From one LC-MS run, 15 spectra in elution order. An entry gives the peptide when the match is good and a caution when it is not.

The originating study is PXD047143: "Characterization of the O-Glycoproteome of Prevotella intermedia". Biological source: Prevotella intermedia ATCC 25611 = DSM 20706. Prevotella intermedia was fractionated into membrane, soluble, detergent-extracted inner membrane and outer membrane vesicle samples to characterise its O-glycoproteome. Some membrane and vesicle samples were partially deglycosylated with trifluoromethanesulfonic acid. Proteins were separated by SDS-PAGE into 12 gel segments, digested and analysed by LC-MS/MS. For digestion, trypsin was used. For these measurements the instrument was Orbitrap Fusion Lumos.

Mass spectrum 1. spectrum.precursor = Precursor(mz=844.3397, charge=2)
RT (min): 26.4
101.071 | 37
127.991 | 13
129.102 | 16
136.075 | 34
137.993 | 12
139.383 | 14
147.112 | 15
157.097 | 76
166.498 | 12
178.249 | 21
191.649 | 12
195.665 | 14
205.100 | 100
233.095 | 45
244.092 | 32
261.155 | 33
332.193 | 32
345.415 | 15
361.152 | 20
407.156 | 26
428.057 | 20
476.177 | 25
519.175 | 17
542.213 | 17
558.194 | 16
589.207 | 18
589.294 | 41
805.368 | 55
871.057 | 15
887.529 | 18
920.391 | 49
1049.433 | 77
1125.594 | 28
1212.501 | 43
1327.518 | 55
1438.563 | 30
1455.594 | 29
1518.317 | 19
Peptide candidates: {"TMQDYEDSENE[+14.0157]ANK": "85%", "none of these": "15%"}
Calculated monoisotopic mass: 1686.6679 Da
Precursor error: -1.8 ppm
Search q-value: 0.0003
Residues the ladder does not order: T1-M2, S8-E9, N10-E11
Annotation:
101.071 | 37 "imm. Q"
127.991 | 13 "unknown"
129.102 | 16 "y1-H2O"
136.075 | 34 "imm. Y"
137.993 | 12 "unknown"
139.383 | 14 "unknown"
147.112 | 15 "y1"
157.097 | 76 "unknown"
166.498 | 12 "unknown"
178.249 | 21 "unknown"
191.649 | 12 "unknown"
195.665 | 14 "unknown"
205.100 | 100 "a2"
233.095 | 45 "b2"
244.092 | 32 "internal-QD"
261.155 | 33 "y2"
332.193 | 32 "y3"
345.415 | 15 "unknown"
361.152 | 20 "b3"
407.156 | 26 "internal-QDY"
428.057 | 20 "unknown"
476.177 | 25 "b4"
519.175 | 17 "unknown"
542.213 | 17 "unknown"
558.194 | 16 "unknown"
589.207 | 18 "unknown"
589.294 | 41 "y5"
805.368 | 55 "y7"
871.057 | 15 "unknown"
887.529 | 18 "unknown"
920.391 | 49 "y8"
1049.433 | 77 "y9"
1125.594 | 28 "unknown"
1212.501 | 43 "y10"
1327.518 | 55 "y11"
1438.563 | 30 "y12-NH3"
1455.594 | 29 "y12"
1518.317 | 19 "unknown"

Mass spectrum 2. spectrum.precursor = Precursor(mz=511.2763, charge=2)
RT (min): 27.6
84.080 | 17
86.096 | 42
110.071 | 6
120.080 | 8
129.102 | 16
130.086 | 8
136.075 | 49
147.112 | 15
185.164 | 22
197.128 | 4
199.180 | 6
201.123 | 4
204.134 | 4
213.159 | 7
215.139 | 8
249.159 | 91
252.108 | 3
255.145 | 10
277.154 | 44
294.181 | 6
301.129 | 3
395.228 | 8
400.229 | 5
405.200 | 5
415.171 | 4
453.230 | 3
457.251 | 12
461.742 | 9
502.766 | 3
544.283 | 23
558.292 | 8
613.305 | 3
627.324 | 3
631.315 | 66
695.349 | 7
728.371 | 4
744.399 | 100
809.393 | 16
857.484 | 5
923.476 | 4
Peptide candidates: {"VLNH[+15.9949]FTFK": "40%", "none of these": "60%"}
Annotation:
84.080 | 17 "imm. K-NH3"
86.096 | 42 "imm. L/I"
110.071 | 6 "imm. H"
120.080 | 8 "imm. F"
129.102 | 16 "y1-H2O"
130.086 | 8 "y1-NH3"
136.075 | 49 "unknown"
147.112 | 15 "y1"
185.164 | 22 "a2"
197.128 | 4 "unknown"
199.180 | 6 "unknown"
201.123 | 4 "unknown"
204.134 | 4 "unknown"
213.159 | 7 "b2"
215.139 | 8 "unknown"
249.159 | 91 "unknown"
252.108 | 3 "unknown"
255.145 | 10 "unknown"
277.154 | 44 "y2-NH3"
294.181 | 6 "y2"
301.129 | 3 "unknown"
395.228 | 8 "y3"
400.229 | 5 "unknown"
405.200 | 5 "y6++"
415.171 | 4 "internal-NH[+15.9949]F"
453.230 | 3 "y7-NH3++"
457.251 | 12 "unknown"
461.742 | 9 "y7++"
502.766 | 3 "p-NH3++"
544.283 | 23 "unknown"
558.292 | 8 "unknown"
613.305 | 3 "unknown"
627.324 | 3 "b5"
631.315 | 66 "unknown"
695.349 | 7 "y5"
728.371 | 4 "b6"
744.399 | 100 "unknown"
809.393 | 16 "y6"
857.484 | 5 "unknown"
923.476 | 4 "unknown"

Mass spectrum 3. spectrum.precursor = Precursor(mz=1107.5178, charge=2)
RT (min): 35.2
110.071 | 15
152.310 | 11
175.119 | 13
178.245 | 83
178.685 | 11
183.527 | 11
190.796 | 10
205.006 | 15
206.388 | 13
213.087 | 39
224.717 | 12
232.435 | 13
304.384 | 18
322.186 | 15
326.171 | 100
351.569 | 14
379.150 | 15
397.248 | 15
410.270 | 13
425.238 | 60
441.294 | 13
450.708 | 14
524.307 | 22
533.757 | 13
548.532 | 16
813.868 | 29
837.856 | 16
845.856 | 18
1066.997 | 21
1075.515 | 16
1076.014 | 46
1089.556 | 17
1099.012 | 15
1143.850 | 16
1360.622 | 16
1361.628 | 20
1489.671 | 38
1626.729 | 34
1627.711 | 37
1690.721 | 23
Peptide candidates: {"[+26.0157]-ADIVVHENQNNQM[+15.9949]EEVFR": "35%", "none of these": "65%"}
Annotation:
110.071 | 15 "imm. H"
152.310 | 11 "unknown"
175.119 | 13 "y1"
178.245 | 83 "unknown"
178.685 | 11 "unknown"
183.527 | 11 "unknown"
190.796 | 10 "unknown"
205.006 | 15 "unknown"
206.388 | 13 "unknown"
213.087 | 39 "b2"
224.717 | 12 "unknown"
232.435 | 13 "unknown"
304.384 | 18 "unknown"
322.186 | 15 "y2"
326.171 | 100 "b3"
351.569 | 14 "unknown"
379.150 | 15 "unknown"
397.248 | 15 "unknown"
410.270 | 13 "unknown"
425.238 | 60 "b4"
441.294 | 13 "unknown"
450.708 | 14 "unknown"
524.307 | 22 "b5"
533.757 | 13 "unknown"
548.532 | 16 "unknown"
813.868 | 29 "y13-CH4SO++"
837.856 | 16 "unknown"
845.856 | 18 "y13++"
1066.997 | 21 "unknown"
1075.515 | 16 "p-CH4SO++"
1076.014 | 46 "unknown"
1089.556 | 17 "unknown"
1099.012 | 15 "unknown"
1143.850 | 16 "unknown"
1360.622 | 16 "y11-CH4SO"
1361.628 | 20 "y11-CH4SO isotope"
1489.671 | 38 "y12-CH4SO"
1626.729 | 34 "y13-CH4SO"
1627.711 | 37 "unknown"
1690.721 | 23 "y13"

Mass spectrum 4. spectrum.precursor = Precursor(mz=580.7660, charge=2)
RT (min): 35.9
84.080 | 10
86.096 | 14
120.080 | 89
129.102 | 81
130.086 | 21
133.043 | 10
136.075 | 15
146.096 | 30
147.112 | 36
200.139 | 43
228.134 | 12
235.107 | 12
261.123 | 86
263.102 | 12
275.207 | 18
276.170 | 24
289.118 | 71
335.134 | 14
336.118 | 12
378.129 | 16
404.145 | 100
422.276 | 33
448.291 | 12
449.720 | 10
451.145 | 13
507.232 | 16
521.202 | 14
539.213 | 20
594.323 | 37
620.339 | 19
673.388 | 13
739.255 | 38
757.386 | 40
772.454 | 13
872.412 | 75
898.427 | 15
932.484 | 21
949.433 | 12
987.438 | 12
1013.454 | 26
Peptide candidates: unidentified

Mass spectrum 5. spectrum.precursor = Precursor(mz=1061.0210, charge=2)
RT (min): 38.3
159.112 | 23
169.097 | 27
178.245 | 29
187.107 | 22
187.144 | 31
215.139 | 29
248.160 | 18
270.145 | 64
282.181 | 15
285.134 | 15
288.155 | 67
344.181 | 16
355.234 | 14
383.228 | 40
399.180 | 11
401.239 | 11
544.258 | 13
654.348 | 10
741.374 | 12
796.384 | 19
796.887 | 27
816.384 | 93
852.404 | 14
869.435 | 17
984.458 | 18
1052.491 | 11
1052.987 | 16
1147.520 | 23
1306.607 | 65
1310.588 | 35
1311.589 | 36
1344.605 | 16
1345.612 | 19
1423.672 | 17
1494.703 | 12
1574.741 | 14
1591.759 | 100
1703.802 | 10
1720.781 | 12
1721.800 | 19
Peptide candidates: none found

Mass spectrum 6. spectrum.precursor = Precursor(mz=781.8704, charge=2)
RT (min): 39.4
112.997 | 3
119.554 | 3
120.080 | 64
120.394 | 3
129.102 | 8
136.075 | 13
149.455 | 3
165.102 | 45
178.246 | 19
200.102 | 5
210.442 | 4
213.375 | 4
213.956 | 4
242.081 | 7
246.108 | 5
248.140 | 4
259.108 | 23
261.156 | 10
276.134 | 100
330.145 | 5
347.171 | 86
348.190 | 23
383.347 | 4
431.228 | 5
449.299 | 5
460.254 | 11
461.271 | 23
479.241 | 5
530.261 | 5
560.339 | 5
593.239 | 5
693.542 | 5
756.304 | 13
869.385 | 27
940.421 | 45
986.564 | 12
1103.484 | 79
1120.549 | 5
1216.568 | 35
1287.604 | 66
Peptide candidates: {"FQALYASC[+119.0041]VLSNK": "90%"}
Calculated monoisotopic mass: 1561.7269 Da
Precursor error: -0.4 ppm
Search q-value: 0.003
Residues the ladder does not order: F1-Q2, S7-C8, N12-K13
Annotation:
112.997 | 3 "unknown"
119.554 | 3 "unknown"
120.080 | 64 "imm. F"
120.394 | 3 "unknown"
129.102 | 8 "y1-H2O"
136.075 | 13 "imm. Y"
149.455 | 3 "unknown"
165.102 | 45 "unknown"
178.246 | 19 "unknown"
200.102 | 5 "internal-QA"
210.442 | 4 "unknown"
213.375 | 4 "unknown"
213.956 | 4 "unknown"
242.081 | 7 "unknown"
246.108 | 5 "unknown"
248.140 | 4 "a2"
259.108 | 23 "b2-NH3"
261.156 | 10 "y2"
276.134 | 100 "b2"
330.145 | 5 "b3-NH3"
347.171 | 86 "b3"
348.190 | 23 "y3"
383.347 | 4 "unknown"
431.228 | 5 "unknown"
449.299 | 5 "unknown"
460.254 | 11 "b4"
461.271 | 23 "y4"
479.241 | 5 "unknown"
530.261 | 5 "unknown"
560.339 | 5 "y5"
593.239 | 5 "unknown"
693.542 | 5 "unknown"
756.304 | 13 "unknown"
869.385 | 27 "y7"
940.421 | 45 "y8"
986.564 | 12 "unknown"
1103.484 | 79 "y9"
1120.549 | 5 "unknown"
1216.568 | 35 "y10"
1287.604 | 66 "y11"

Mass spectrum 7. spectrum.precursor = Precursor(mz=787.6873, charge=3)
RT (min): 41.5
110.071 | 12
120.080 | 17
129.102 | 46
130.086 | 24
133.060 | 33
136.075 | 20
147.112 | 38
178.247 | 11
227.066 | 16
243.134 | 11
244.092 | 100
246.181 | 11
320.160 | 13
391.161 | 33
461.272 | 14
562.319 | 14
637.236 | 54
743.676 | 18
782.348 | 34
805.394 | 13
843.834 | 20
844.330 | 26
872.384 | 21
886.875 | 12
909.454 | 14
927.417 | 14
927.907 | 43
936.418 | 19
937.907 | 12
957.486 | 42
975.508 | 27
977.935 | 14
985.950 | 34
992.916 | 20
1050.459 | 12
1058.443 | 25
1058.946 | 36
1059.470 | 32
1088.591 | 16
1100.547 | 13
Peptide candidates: {"DQFVQTGEQSDIGENLTTNVK with a calcium ion in place of two protons (+37.947 Da); the site is not settled": "90%"}
Annotation:
110.071 | 12 "unknown"
120.080 | 17 "imm. F"
129.102 | 46 "y1-H2O"
130.086 | 24 "y1-NH3"
133.060 | 33 "unknown"
136.075 | 20 "unknown"
147.112 | 38 "y1"
178.247 | 11 "unknown"
227.066 | 16 "b2-NH3"
243.134 | 11 "unknown"
244.092 | 100 "b2"
246.181 | 11 "y2"
320.160 | 13 "unknown"
391.161 | 33 "b3"
461.272 | 14 "y4"
562.319 | 14 "y5"
637.236 | 54 "unknown"
743.676 | 18 "unknown"
782.348 | 34 "unknown"
805.394 | 13 "unknown"
843.834 | 20 "unknown"
844.330 | 26 "unknown"
872.384 | 21 "y16++"
886.875 | 12 "unknown"
909.454 | 14 "unknown"
927.417 | 14 "y17-H2O++"
927.907 | 43 "y17-NH3++"
936.418 | 19 "y17++"
937.907 | 12 "unknown"
957.486 | 42 "unknown"
975.508 | 27 "y9"
977.935 | 14 "unknown"
985.950 | 34 "y18++"
992.916 | 20 "unknown"
1050.459 | 12 "unknown"
1058.443 | 25 "unknown"
1058.946 | 36 "unknown"
1059.470 | 32 "unknown"
1088.591 | 16 "y10"
1100.547 | 13 "unknown"

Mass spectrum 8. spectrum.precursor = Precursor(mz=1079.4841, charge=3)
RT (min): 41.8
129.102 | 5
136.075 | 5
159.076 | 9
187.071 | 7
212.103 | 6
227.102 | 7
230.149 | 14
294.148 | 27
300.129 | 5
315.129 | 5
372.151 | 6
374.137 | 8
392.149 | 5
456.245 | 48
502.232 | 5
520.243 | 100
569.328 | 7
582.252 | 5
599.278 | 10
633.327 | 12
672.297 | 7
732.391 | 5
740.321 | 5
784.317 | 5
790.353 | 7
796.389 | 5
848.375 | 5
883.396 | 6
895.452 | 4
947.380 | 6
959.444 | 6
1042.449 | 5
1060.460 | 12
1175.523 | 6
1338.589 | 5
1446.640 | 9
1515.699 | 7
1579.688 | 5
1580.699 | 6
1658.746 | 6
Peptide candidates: {"DAQGNLTGW[+15.9949]TKEEPNPGSYSEYYIPEM[+15.9949]K": "70%", "none of these": "30%"}
Annotation:
129.102 | 5 "y1-H2O"
136.075 | 5 "imm. Y"
159.076 | 9 "a2"
187.071 | 7 "b2"
212.103 | 6 "internal-PN"
227.102 | 7 "internal-EP"
230.149 | 14 "y2-CH4SO"
294.148 | 27 "y2"
300.129 | 5 "internal-QGN"
315.129 | 5 "b3"
372.151 | 6 "b4"
374.137 | 8 "internal-PEM[+15.9949]"
392.149 | 5 "unknown"
456.245 | 48 "y4-CH4SO"
502.232 | 5 "y4-H2O"
520.243 | 100 "y4"
569.328 | 7 "y5-CH4SO"
582.252 | 5 "b6-NH3"
599.278 | 10 "b6"
633.327 | 12 "y5"
672.297 | 7 "unknown"
732.391 | 5 "y6-CH4SO"
740.321 | 5 "b8-NH3"
784.317 | 5 "unknown"
790.353 | 7 "y13++"
796.389 | 5 "y6"
848.375 | 5 "unknown"
883.396 | 6 "unknown"
895.452 | 4 "y7-CH4SO"
947.380 | 6 "unknown"
959.444 | 6 "y7"
1042.449 | 5 "b10-H2O"
1060.460 | 12 "b10"
1175.523 | 6 "y9"
1338.589 | 5 "y10"
1446.640 | 9 "b13"
1515.699 | 7 "y13-CH4SO"
1579.688 | 5 "y13"
1580.699 | 6 "y13 isotope"
1658.746 | 6 "unknown"

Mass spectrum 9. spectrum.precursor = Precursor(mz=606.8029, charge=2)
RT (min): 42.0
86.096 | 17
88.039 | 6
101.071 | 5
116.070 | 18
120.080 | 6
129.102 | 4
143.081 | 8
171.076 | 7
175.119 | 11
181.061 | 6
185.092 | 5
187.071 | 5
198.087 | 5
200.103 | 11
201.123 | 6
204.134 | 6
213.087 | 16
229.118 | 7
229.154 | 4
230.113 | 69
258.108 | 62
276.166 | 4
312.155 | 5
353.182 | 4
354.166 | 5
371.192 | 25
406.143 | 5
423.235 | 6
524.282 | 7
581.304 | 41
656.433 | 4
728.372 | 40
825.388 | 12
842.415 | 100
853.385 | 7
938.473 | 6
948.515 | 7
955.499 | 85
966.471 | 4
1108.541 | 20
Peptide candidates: {"NE[+14.0157]LNFGTFTR": "90%"}
Calculated monoisotopic mass: 1211.5935 Da
Precursor error: -1.8 ppm
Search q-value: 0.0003
Residues the ladder does not order: N1-E2
Annotation:
86.096 | 17 "imm. L/I"
88.039 | 6 "unknown"
101.071 | 5 "unknown"
116.070 | 18 "unknown"
120.080 | 6 "imm. F"
129.102 | 4 "unknown"
143.081 | 8 "unknown"
171.076 | 7 "unknown"
175.119 | 11 "y1"
181.061 | 6 "unknown"
185.092 | 5 "unknown"
187.071 | 5 "unknown"
198.087 | 5 "unknown"
200.103 | 11 "unknown"
201.123 | 6 "unknown"
204.134 | 6 "unknown"
213.087 | 16 "unknown"
229.118 | 7 "unknown"
229.154 | 4 "unknown"
230.113 | 69 "a2"
258.108 | 62 "b2"
276.166 | 4 "y2"
312.155 | 5 "unknown"
353.182 | 4 "b3-H2O"
354.166 | 5 "b3-NH3"
371.192 | 25 "b3"
406.143 | 5 "unknown"
423.235 | 6 "y3"
524.282 | 7 "y4"
581.304 | 41 "y5"
656.433 | 4 "unknown"
728.372 | 40 "y6"
825.388 | 12 "y7-NH3"
842.415 | 100 "y7"
853.385 | 7 "unknown"
938.473 | 6 "y8-NH3"
948.515 | 7 "unknown"
955.499 | 85 "y8"
966.471 | 4 "unknown"
1108.541 | 20 "unknown"

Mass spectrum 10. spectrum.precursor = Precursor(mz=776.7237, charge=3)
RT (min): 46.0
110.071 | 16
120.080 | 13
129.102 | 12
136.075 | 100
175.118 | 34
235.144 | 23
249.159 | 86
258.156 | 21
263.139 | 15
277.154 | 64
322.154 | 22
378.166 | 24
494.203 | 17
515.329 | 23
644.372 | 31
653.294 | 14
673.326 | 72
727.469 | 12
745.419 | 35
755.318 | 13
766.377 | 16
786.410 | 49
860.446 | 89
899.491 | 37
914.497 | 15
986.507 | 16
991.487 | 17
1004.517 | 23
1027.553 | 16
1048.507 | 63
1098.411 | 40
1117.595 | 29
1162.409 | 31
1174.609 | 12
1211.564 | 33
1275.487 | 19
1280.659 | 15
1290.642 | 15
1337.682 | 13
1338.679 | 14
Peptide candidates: {"VDVLHGPQGTLYGMN[+0.9840]TEGGLIR": "90%"}
Calculated monoisotopic mass: 2327.1580 Da
Precursor error: -3.7 ppm
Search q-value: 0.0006
Residues the ladder does not order: V1-T10, G18-I21
Annotation:
110.071 | 16 "imm. H"
120.080 | 13 "unknown"
129.102 | 12 "unknown"
136.075 | 100 "imm. Y"
175.118 | 34 "y1"
235.144 | 23 "unknown"
249.159 | 86 "internal-LY-CO"
258.156 | 21 "unknown"
263.139 | 15 "unknown"
277.154 | 64 "internal-LY"
322.154 | 22 "unknown"
378.166 | 24 "unknown"
494.203 | 17 "unknown"
515.329 | 23 "y5"
644.372 | 31 "y6"
653.294 | 14 "unknown"
673.326 | 72 "unknown"
727.469 | 12 "unknown"
745.419 | 35 "y7"
755.318 | 13 "unknown"
766.377 | 16 "unknown"
786.410 | 49 "unknown"
860.446 | 89 "y8"
899.491 | 37 "unknown"
914.497 | 15 "unknown"
986.507 | 16 "b10-H2O"
991.487 | 17 "y9"
1004.517 | 23 "b10"
1027.553 | 16 "unknown"
1048.507 | 63 "y10"
1098.411 | 40 "unknown"
1117.595 | 29 "b11"
1162.409 | 31 "unknown"
1174.609 | 12 "unknown"
1211.564 | 33 "y11"
1275.487 | 19 "unknown"
1280.659 | 15 "b12"
1290.642 | 15 "unknown"
1337.682 | 13 "b13"
1338.679 | 14 "b13 isotope"

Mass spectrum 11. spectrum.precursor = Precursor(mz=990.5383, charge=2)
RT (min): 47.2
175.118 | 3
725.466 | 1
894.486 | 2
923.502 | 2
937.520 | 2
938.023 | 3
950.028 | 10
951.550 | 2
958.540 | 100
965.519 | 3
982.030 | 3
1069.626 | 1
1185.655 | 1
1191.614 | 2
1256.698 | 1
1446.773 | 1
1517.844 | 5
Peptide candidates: {"RINYLAYAPEIAAVM[+15.9949]LR": "90%"}
Calculated monoisotopic mass: 1979.0663 Da
Precursor error: -2.1 ppm
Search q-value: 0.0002
Residues the ladder does not order: R1-Y7, P9-E10, I11-A13, V14-L16
Annotation:
175.118 | 3 "y1"
725.466 | 1 "y7-CH4SO"
894.486 | 2 "b7"
923.502 | 2 "unknown"
937.520 | 2 "a8"
938.023 | 3 "unknown"
950.028 | 10 "unknown"
951.550 | 2 "unknown"
958.540 | 100 "p-CH4SO++"
965.519 | 3 "b8"
982.030 | 3 "p-NH3++"
1069.626 | 1 "unknown"
1185.655 | 1 "y11-CH4SO"
1191.614 | 2 "b10"
1256.698 | 1 "y12-CH4SO"
1446.773 | 1 "b13"
1517.844 | 5 "unknown"

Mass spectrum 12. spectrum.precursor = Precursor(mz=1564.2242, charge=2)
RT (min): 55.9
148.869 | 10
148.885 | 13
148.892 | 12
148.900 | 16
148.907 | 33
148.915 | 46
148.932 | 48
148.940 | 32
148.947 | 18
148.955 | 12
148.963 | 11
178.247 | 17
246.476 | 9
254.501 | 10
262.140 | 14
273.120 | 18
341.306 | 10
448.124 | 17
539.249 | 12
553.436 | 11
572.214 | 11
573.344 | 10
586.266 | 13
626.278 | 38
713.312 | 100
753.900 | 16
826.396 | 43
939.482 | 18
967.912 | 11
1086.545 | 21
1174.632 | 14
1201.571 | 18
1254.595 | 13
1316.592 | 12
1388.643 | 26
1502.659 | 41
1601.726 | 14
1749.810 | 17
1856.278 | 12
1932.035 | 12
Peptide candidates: {"NTGIAM[+15.9949]ANGQYLQFVDADDFLISSNYDK with an M+1 precursor": "85%", "none of these": "15%"}
Calculated monoisotopic mass: 3125.4288 Da
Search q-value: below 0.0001
Residues the ladder does not order: N1-G3, I4-F14, D16-A17, N25-Y26, D27-K28
Annotation:
148.869 | 10 "unknown"
148.885 | 13 "unknown"
148.892 | 12 "unknown"
148.900 | 16 "unknown"
148.907 | 33 "unknown"
148.915 | 46 "unknown"
148.932 | 48 "unknown"
148.940 | 32 "unknown"
148.947 | 18 "unknown"
148.955 | 12 "unknown"
148.963 | 11 "unknown"
178.247 | 17 "unknown"
246.476 | 9 "unknown"
254.501 | 10 "unknown"
262.140 | 14 "y2"
273.120 | 18 "b3"
341.306 | 10 "unknown"
448.124 | 17 "unknown"
539.249 | 12 "y4"
553.436 | 11 "unknown"
572.214 | 11 "unknown"
573.344 | 10 "unknown"
586.266 | 13 "b6-H2O"
626.278 | 38 "y5"
713.312 | 100 "y6"
753.900 | 16 "unknown"
826.396 | 43 "y7"
939.482 | 18 "y8"
967.912 | 11 "unknown"
1086.545 | 21 "y9"
1174.632 | 14 "unknown"
1201.571 | 18 "y10"
1254.595 | 13 "unknown"
1316.592 | 12 "y11"
1388.643 | 26 "unknown"
1502.659 | 41 "y13"
1601.726 | 14 "y14"
1749.810 | 17 "unknown"
1856.278 | 12 "unknown"
1932.035 | 12 "unknown"

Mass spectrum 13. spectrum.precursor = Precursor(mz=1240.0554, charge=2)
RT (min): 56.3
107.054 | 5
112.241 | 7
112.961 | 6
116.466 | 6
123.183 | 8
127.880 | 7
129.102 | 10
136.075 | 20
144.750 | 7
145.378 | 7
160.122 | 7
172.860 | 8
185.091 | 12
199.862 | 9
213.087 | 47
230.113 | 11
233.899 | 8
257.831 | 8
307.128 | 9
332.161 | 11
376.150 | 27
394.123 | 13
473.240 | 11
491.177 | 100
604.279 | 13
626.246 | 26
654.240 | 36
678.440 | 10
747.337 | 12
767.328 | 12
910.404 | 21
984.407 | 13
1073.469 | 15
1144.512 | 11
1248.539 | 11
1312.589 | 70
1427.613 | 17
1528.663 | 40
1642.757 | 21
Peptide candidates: {"AIPDYDYITDPAAYYE[+14.0157]MYYK": "40%", "none of these": "60%"}
Annotation:
107.054 | 5 "unknown"
112.241 | 7 "unknown"
112.961 | 6 "unknown"
116.466 | 6 "unknown"
123.183 | 8 "unknown"
127.880 | 7 "unknown"
129.102 | 10 "y1-H2O"
136.075 | 20 "imm. Y"
144.750 | 7 "unknown"
145.378 | 7 "unknown"
160.122 | 7 "unknown"
172.860 | 8 "unknown"
185.091 | 12 "unknown"
199.862 | 9 "unknown"
213.087 | 47 "unknown"
230.113 | 11 "unknown"
233.899 | 8 "unknown"
257.831 | 8 "unknown"
307.128 | 9 "unknown"
332.161 | 11 "unknown"
376.150 | 27 "internal-PDY"
394.123 | 13 "internal-DYD"
473.240 | 11 "y3"
491.177 | 100 "internal-PDYD"
604.279 | 13 "y4"
626.246 | 26 "unknown"
654.240 | 36 "internal-PDYDY"
678.440 | 10 "unknown"
747.337 | 12 "y5"
767.328 | 12 "internal-PDYDYI"
910.404 | 21 "y6"
984.407 | 13 "unknown"
1073.469 | 15 "y7"
1144.512 | 11 "y8"
1248.539 | 11 "unknown"
1312.589 | 70 "y10"
1427.613 | 17 "y11"
1528.663 | 40 "y12"
1642.757 | 21 "unknown"

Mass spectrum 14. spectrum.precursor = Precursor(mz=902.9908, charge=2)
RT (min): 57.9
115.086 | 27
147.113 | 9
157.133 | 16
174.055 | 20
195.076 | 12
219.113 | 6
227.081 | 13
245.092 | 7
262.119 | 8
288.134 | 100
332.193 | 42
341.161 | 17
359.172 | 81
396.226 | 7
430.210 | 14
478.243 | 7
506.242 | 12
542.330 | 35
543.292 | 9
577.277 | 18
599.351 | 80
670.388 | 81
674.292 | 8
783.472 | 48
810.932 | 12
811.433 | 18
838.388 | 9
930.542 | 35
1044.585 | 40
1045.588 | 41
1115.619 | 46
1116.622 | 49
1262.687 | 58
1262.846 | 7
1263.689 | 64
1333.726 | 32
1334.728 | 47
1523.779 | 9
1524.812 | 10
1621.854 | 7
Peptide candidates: {"ALPW[+3.9949]AFANFIAGPIGQK": "90%"}
Calculated monoisotopic mass: 1803.9672 Da
Precursor error: -0.1 ppm
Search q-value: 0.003
Residues the ladder does not order: A1-L2, P3-W4, P13-I14, G15-Q16
Annotation:
115.086 | 27 "unknown"
147.113 | 9 "y1"
157.133 | 16 "a2"
174.055 | 20 "unknown"
195.076 | 12 "unknown"
219.113 | 6 "internal-AF"
227.081 | 13 "unknown"
245.092 | 7 "unknown"
262.119 | 8 "internal-W[+3.9949]A"
288.134 | 100 "internal-PW[+3.9949]"
332.193 | 42 "y3"
341.161 | 17 "unknown"
359.172 | 81 "internal-PW[+3.9949]A"
396.226 | 7 "internal-PIGQ"
430.210 | 14 "unknown"
478.243 | 7 "unknown"
506.242 | 12 "internal-PW[+3.9949]AF"
542.330 | 35 "y5"
543.292 | 9 "b5"
577.277 | 18 "internal-PW[+3.9949]AFA"
599.351 | 80 "y6"
670.388 | 81 "y7"
674.292 | 8 "unknown"
783.472 | 48 "y8"
810.932 | 12 "y15++"
811.433 | 18 "y15++ isotope"
838.388 | 9 "unknown"
930.542 | 35 "y9"
1044.585 | 40 "y10"
1045.588 | 41 "y10 isotope"
1115.619 | 46 "y11"
1116.622 | 49 "y11 isotope"
1262.687 | 58 "y12"
1262.846 | 7 "unknown"
1263.689 | 64 "y12 isotope"
1333.726 | 32 "y13"
1334.728 | 47 "y13 isotope"
1523.779 | 9 "unknown"
1524.812 | 10 "unknown"
1621.854 | 7 "unknown"

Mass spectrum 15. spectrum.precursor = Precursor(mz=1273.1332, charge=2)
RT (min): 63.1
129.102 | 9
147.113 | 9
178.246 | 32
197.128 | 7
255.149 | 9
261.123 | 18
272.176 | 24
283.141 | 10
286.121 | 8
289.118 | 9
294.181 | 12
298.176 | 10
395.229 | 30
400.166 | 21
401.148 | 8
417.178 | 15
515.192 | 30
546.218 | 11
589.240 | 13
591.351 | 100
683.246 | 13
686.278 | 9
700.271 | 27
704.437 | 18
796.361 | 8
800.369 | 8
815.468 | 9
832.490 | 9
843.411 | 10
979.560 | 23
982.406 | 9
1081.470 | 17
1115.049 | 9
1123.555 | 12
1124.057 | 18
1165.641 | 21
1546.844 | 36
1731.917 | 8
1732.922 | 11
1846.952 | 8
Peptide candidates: {"WIPGMNN[+0.9840]GQPANVWFQLPVTFK": "95%"}
Calculated monoisotopic mass: 2544.2624 Da
Precursor error: -4.1 ppm
Residues the ladder does not order: W1-I2, P3-N6, G8-Q9, P10-V13, P18-V19
Annotation:
129.102 | 9 "y1-H2O"
147.113 | 9 "y1"
178.246 | 32 "unknown"
197.128 | 7 "internal-PV"
255.149 | 9 "unknown"
261.123 | 18 "unknown"
272.176 | 24 "a2"
283.141 | 10 "internal-GQP"
286.121 | 8 "internal-PGM"
289.118 | 9 "unknown"
294.181 | 12 "y2"
298.176 | 10 "internal-PVT"
395.229 | 30 "y3"
400.166 | 21 "internal-PGMN"
401.148 | 8 "unknown"
417.178 | 15 "unknown"
515.192 | 30 "internal-PGMNN[+0.9840]"
546.218 | 11 "unknown"
589.240 | 13 "unknown"
591.351 | 100 "y5"
683.246 | 13 "unknown"
686.278 | 9 "unknown"
700.271 | 27 "unknown"
704.437 | 18 "y6"
796.361 | 8 "unknown"
800.369 | 8 "unknown"
815.468 | 9 "y7-NH3"
832.490 | 9 "y7"
843.411 | 10 "unknown"
979.560 | 23 "y8"
982.406 | 9 "b9-NH3"
1081.470 | 17 "unknown"
1115.049 | 9 "y20-NH3++"
1123.555 | 12 "y20++"
1124.057 | 18 "y20++ isotope"
1165.641 | 21 "y9"
1546.844 | 36 "y13"
1731.917 | 8 "y15"
1732.922 | 11 "y15 isotope"
1846.952 | 8 "y16"